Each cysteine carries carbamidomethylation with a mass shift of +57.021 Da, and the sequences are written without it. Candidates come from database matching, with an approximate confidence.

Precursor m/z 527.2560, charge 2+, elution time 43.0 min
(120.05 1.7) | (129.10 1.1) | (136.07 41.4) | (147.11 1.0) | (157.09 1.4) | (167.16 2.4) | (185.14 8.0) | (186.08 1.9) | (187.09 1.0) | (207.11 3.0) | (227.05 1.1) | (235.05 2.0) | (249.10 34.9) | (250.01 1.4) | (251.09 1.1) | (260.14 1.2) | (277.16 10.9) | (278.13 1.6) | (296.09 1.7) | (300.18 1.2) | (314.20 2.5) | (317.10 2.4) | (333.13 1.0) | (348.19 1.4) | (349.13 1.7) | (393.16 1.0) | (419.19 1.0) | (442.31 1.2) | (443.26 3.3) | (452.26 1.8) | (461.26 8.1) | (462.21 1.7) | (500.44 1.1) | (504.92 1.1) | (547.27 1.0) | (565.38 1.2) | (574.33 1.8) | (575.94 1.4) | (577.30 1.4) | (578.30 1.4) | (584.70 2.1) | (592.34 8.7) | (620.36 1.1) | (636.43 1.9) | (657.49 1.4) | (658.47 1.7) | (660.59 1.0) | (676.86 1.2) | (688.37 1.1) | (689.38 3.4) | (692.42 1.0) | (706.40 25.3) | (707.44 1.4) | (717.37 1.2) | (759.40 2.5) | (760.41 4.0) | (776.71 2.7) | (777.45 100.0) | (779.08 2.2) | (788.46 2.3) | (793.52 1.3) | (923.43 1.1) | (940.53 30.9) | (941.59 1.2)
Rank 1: LYANMFER[+10.0083] - 99%
Modified residues: a heavy SILAC label on R8 | Calculated monoisotopic mass: 1052.4989 Da | Error: -1.3 ppm | Bonds covered: 7 of 7 | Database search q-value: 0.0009 | Taxon: Homo sapiens | Measured neutral mass: 1052.497 Da
Fragment assignments:
- 136.07: Imm-Y
- 167.16: y1-H2O
- 185.14: y1
- 249.10: a2
- 277.16: b2
- 314.20: y2
- 443.26: y3-H2O
- 461.26: y3
- 592.34: y4
- 689.38: y5-NH3
- 706.40: y5
- 707.44: y5 13C
- 759.40: y6-H2O
- 760.41: y6-NH3
- 777.45: y6
- 940.53: y7
- 941.59: y7 13C

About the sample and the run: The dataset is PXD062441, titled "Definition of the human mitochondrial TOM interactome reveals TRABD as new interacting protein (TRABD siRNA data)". Origin (species): Homo sapiens. Recorded for this sample: strain: HEK293 Flp-In T-REx; material: whole cell lysate; medium: SILAC DMEM high glucose with 10% dialyzed FBS; time: 72 h after siRNA transfection; silac mix: TRABD siRNA versus non-targeting siRNA. The proteins underwent trypsin digestion. Instrument: Orbitrap Ascend (fragmentation by HCD). Fragment m/z values are accurate only to about 0.5.